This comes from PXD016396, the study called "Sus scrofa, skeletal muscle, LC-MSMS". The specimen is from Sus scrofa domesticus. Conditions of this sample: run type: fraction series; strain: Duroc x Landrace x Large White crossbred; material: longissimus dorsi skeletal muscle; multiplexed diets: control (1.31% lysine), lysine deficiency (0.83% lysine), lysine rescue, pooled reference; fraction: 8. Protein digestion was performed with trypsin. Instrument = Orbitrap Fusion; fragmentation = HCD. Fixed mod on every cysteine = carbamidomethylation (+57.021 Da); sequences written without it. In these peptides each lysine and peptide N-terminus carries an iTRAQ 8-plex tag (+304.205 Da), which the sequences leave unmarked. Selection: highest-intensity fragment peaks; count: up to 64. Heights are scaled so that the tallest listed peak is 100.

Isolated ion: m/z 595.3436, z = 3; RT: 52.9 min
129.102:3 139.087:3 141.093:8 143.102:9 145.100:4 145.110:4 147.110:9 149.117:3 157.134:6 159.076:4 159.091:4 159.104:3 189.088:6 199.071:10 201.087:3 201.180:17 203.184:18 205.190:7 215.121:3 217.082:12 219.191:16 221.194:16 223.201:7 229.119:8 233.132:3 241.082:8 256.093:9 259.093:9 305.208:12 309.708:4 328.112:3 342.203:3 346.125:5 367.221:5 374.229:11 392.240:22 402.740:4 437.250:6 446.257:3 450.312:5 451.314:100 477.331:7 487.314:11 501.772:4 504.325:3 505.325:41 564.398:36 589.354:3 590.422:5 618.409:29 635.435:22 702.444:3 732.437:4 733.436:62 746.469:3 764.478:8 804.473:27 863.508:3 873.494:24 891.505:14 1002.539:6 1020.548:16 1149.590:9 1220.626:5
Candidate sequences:
- SLLDASEEAIK	0.99
Mods: only the fixed ones
Precursor error: -5.5 ppm
Cleavages seen: 10 of 10
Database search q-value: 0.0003
Measured neutral mass: 1783.009 Da
Order not fixed by the main ion series: none
Identified fragments: 451.31 (y1 +K), 564.40 (y2 +I), 635.44 (y3 +A), 764.48 (y4 +E), 392.24 (b1 +S), 505.33 (b2 +L), 618.41 (b3 +L), 733.44 (b4 +D), 804.47 (b5 +A), 891.51 (b6 +S), 1020.55 (b7 +E), 1149.59 (b8 +E), 1220.63 (b9 +A), 309.71 (y3-NH3++), 746.47 (y4-H2O), 374.23 (y4-NH3++), 487.31 (b2-H2O), 873.49 (b6-H2O), 1002.54 (b7-H2O), 477.33 (a2), 863.51 (a6), 159.08 (internal AS), 189.09 (internal SE-CO), 199.07 (internal SE-H2O), 201.09 (internal EA), 217.08 (internal SE), 229.12 (internal LD), 241.08 (internal EE-H2O), 259.09 (internal EE), 328.11 (internal SEE-H2O), 342.20 (internal LLD), 346.13 (internal SEE)